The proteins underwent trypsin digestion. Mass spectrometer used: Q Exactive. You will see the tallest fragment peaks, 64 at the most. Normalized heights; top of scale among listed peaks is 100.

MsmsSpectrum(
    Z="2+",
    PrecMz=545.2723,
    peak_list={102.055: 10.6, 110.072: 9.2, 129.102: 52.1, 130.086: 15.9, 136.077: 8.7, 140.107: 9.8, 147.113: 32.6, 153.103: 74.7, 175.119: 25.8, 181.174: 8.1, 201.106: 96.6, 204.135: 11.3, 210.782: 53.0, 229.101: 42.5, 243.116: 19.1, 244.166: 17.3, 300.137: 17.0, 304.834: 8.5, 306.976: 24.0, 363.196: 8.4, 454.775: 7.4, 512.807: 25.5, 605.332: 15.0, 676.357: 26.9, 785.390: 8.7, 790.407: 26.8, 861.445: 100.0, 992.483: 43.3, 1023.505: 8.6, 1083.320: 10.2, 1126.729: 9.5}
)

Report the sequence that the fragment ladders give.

The precursor ion at m/z 545.2723 carries charge 2+, so its neutral mass is 1088.530 Da.

For the y series, read from the C-terminus and start from water plus a proton (19.018):
y1 175.119: +156.101 = R
y 605.332: +430.213 = a gap, not read here
y 676.357: +71.025 = A
y 790.407: +114.050 = N
y 861.445: +71.038 = A
y 992.483: +131.038 = M
What is left from the last y ion to MH+: 97.05 = P

Here is the b series, read from the N-terminus and starting from a proton (1.007):
b2 229.101: +228.094 = a gap that may be D + L/I, or E + V, or M + P, or N + N (this step gives no order)
b3 300.137: +71.036 = A

What the steps support is PMANA<gap 430.213>R; they leave the rest open.

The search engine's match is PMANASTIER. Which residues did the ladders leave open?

430.213 = STIE (calculated 430.206)
Peptide mass: 1088.528 Da (calculated).

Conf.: 0.99
Annotation:
102.06 imm. E
175.12 y1
201.11 a2
229.10 b2
300.14 b3
605.33 y5
676.36 y6
790.41 y7
861.45 y8
992.48 y9